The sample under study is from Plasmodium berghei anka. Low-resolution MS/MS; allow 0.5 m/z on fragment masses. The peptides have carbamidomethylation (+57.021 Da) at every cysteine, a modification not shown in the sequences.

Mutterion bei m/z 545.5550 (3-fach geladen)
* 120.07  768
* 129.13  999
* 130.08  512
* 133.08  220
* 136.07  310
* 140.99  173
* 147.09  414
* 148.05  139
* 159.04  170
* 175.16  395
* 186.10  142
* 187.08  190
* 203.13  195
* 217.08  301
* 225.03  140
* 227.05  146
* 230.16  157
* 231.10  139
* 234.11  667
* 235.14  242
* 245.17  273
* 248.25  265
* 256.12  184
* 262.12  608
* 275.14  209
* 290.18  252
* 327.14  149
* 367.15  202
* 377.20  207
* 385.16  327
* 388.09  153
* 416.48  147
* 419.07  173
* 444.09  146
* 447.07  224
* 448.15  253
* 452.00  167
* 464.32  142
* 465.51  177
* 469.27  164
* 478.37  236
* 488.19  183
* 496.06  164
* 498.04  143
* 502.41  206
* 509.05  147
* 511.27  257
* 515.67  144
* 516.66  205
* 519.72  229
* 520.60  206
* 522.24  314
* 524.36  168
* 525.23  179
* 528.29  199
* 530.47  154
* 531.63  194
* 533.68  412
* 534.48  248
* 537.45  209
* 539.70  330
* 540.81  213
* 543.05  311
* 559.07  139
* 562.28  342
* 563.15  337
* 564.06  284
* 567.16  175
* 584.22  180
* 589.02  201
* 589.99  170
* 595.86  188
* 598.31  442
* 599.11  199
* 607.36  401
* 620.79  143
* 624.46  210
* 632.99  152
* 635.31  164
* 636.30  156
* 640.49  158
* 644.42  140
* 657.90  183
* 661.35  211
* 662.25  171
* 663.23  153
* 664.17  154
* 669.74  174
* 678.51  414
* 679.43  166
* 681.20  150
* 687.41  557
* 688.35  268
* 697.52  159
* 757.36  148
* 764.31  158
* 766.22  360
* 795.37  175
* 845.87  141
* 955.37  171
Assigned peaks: 147.09 y1 +K; 248.25 y2 +T; 385.16 y3 +H; 522.24 y4 +H; 635.31 y5 +L; 795.37 y6 +C; 955.37 y7 +C; 478.37 y7²⁺; 543.05 y8²⁺ +E; 607.36 y9²⁺ +E; 687.41 y10²⁺ +C; 262.12 b2 +NF; 129.13 y1-H2O; 230.16 y2-H2O; 367.15 y3-H2O; 234.11 a2; 539.70 prec-H2O³⁺; 120.07 imm F
Top candidate: NFCEECCLHHTK (confident, 99%)
Modifications: only the fixed ones; Monoisotopic mass: 1633.6436 Da; Explained intensity: 29%; Bonds covered: 10 of 11